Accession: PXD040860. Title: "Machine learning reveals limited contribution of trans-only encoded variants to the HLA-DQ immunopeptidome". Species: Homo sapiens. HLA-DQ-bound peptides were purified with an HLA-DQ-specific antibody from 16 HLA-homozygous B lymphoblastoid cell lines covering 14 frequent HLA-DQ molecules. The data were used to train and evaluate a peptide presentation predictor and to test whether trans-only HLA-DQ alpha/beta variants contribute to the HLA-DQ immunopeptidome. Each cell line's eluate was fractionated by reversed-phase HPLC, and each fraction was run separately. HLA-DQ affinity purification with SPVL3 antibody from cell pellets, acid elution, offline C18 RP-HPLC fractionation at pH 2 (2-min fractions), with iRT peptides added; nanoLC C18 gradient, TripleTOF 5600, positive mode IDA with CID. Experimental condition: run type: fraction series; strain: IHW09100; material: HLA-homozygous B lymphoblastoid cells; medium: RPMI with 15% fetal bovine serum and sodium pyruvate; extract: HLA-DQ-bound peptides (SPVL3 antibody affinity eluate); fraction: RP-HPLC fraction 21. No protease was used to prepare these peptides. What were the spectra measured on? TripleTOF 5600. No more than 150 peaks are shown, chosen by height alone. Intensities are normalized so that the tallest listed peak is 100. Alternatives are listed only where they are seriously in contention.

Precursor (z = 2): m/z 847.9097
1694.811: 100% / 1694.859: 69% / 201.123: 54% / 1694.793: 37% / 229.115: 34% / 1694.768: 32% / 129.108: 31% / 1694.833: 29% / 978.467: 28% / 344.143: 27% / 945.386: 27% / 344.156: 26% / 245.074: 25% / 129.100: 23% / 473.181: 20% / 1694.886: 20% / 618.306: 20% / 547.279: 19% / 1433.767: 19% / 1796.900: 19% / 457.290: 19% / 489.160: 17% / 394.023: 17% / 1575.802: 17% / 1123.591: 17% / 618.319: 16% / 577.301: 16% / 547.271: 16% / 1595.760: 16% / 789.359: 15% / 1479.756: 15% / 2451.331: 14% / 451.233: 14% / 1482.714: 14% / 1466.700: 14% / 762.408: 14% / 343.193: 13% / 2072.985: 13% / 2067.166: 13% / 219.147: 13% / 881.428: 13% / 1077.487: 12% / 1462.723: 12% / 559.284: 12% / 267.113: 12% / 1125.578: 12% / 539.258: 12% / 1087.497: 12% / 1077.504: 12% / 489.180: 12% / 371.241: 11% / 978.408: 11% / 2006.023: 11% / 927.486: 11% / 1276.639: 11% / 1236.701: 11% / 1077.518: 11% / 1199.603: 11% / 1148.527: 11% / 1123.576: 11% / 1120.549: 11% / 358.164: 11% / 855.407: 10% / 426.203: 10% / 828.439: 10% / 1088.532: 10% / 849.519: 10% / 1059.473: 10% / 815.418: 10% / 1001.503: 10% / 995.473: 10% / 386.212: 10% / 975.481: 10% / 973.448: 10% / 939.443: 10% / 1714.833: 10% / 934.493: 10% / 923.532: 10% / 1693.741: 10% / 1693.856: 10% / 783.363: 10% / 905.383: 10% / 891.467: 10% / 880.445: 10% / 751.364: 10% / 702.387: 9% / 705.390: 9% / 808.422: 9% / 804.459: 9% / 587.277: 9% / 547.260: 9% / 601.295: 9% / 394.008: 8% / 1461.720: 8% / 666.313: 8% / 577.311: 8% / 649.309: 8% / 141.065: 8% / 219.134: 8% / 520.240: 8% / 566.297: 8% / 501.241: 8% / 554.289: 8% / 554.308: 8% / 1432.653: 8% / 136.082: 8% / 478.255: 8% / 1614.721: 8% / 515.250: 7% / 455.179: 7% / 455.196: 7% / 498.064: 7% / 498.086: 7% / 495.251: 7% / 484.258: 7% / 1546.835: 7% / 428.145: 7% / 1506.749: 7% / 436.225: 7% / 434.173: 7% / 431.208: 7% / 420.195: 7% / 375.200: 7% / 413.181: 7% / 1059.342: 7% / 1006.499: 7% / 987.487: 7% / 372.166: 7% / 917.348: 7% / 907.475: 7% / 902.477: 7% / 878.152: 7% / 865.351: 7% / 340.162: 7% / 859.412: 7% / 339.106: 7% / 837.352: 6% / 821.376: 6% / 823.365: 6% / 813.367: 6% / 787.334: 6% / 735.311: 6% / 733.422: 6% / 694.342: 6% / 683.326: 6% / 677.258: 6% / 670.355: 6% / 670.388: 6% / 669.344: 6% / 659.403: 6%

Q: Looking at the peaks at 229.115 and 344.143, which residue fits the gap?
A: Spacing 115.028 -> aspartate (D), residue mass 115.027.

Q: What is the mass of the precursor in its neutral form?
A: The calculation (m/z − 1.00728) × 2 returns 1693.805 Da.

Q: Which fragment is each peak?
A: 547.271 (y5) | 618.306 (y6 +A) | 880.445 (y8 +YV) | 995.473 (y9 +D) | 1123.576 (y10 +K) | 1466.700 (y13 +DEV) | 229.115 (b2 +DL) | 344.143 (b3 +D) | 473.181 (b4 +E) | 978.467 (b8) | 1077.504 (b9 +V) | 539.258 (b9 2+) | 1148.527 (b10 +A) | 1276.639 (b11 +K) | 1462.723 (b13 +GE) | 789.359 (b14 2+ +D) | 601.295 (y6-NH3) | 455.179 (b4-H2O) | 683.326 (b6-NH3) | 1059.473 (b9-H2O) | 201.123 (a2) | 1120.549 (a10) | 1694.811 (prec) | 343.193 (internal VKD) | 358.164 (internal LDE)

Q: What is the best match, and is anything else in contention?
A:
  DLDEVKDYVAKGEDV - 0.99

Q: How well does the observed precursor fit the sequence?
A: The deviation from the calculated m/z of 847.9096 is +0.1 ppm.

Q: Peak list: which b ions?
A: b2, b3, b4, b8, b9, b10, b11, b13 and b14.

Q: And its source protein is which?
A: Myotrophin (MTPN, P58546), residues 14 to 28.

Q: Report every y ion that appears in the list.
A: y5, y6, y8, y9, y10 and y13.